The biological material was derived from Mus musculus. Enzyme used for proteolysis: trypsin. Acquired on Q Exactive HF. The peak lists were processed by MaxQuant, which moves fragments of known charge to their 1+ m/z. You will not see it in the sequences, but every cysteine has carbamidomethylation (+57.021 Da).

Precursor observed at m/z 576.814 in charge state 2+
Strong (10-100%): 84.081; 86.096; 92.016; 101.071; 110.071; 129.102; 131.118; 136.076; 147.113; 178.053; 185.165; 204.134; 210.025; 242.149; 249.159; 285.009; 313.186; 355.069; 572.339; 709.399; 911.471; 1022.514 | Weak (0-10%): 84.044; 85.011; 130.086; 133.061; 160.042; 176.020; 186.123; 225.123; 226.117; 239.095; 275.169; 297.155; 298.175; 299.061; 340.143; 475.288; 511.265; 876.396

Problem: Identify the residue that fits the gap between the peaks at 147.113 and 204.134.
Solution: The gap equals 57.021 and corresponds to glycine (G), which has a residue mass of 57.021.

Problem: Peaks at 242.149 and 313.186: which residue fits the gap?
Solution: The peaks are 71.037 apart, matching alanine (A) with residue mass 71.037.

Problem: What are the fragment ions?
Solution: 147.113 y1; 204.134 y2; 275.169 y3; 475.288 y5; 572.339 y6; 709.399 y7; 911.471 y9; 242.149 b2; 313.186 b3; 129.102 y1-H2O; 130.086 y1-NH3; 186.123 y2-H2O; 1022.514 y10-NH3; 511.265 y10-H2O²⁺; 225.123 b2-NH3; 298.175 PSL internal; 340.143 AMH internal; 84.044 Q-NH3 immonium; 84.081 K-NH3 immonium; 86.096 L/I immonium; 101.071 Q immonium; 110.071 H immonium

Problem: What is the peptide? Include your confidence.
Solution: IQAMHPSLAGK - confident

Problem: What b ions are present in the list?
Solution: b2 and b3.

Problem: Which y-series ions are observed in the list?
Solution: y1, y2, y3, y5, y6, y7 and y9.